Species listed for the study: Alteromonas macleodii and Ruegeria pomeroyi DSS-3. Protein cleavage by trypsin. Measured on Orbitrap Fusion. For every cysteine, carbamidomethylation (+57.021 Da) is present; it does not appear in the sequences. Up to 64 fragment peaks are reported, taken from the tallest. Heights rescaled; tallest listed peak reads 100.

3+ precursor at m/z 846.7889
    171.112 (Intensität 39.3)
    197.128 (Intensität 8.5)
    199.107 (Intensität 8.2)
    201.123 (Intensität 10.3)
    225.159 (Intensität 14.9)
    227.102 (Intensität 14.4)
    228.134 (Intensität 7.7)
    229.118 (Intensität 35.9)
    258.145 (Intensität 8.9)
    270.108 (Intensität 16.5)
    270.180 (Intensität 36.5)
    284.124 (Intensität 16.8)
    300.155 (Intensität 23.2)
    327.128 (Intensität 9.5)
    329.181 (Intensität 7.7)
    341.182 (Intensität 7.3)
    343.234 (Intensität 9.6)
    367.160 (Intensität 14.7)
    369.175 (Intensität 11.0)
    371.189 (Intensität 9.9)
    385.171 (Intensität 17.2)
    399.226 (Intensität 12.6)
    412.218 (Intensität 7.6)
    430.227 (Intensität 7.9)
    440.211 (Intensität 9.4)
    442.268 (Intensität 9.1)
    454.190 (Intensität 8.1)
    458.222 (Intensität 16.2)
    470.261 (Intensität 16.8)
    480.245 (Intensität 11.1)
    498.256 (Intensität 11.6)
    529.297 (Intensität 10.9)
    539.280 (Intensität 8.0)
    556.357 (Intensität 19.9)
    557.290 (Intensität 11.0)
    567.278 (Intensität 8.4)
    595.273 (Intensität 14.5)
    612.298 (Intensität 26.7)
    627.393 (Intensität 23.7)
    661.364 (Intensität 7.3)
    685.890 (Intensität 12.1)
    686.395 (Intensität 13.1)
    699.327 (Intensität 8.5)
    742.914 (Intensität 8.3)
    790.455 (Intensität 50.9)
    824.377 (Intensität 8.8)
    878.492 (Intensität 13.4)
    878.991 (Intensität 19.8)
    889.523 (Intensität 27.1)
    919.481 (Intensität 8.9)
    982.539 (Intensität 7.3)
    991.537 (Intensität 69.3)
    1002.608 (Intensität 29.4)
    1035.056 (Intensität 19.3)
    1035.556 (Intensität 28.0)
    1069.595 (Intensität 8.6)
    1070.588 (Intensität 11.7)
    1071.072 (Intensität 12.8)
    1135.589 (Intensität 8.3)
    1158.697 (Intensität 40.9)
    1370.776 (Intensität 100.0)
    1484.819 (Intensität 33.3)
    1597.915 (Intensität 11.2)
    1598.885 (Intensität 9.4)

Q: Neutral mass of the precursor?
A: Multiplying (m/z − 1.00728) by 3 gives a neutral mass of 2537.345 Da.

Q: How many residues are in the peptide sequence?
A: 25 residues in total.

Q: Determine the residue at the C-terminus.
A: That is lysine (K).

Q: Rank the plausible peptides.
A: GLVEASPEGTLNPDGVLVYAGRPVK [0.99]

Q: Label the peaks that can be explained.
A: b2 171.11; internal PV 197.13; internal PE-CO 199.11; internal VE-CO 201.12; internal PE 227.10; internal LN 228.13; internal VE 229.12; internal PDG 270.11; b3 270.18; internal PEG 284.12; internal VEA 300.16; internal NPD 327.13; internal TLN 329.18; y3 343.23; internal PDGV 369.18; internal EASP 385.17; b4 399.23; internal LNPD 440.21; a5 442.27; b5 470.26; internal PEGTL 498.26; a6 529.30; b6-H2O 539.28; y5 556.36; b6 557.29; internal PEGTLN 612.30; y6 627.39; y13(2+) 685.89; y13(2+) isotope 686.40; y14(2+) 742.91; y7 790.46; y17(2+) 878.49; y17(2+) isotope 878.99; y8 889.52; y19-H2O(2+) 982.54; y19(2+) 991.54; y9 1002.61; y20(2+) 1035.06; y20(2+) isotope 1035.56; y11 1158.70; y13 1370.78; y14 1484.82; y15 1597.92

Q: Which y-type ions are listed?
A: y3, y5, y6, y7, y8, y9, y11, y13, y14, y15, y17, y19 and y20.

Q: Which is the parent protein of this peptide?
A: Type IV pilus biogenesis protein PilP (SPO1427, Q5LTI7, Ruegeria pomeroyi), residues 503 to 527.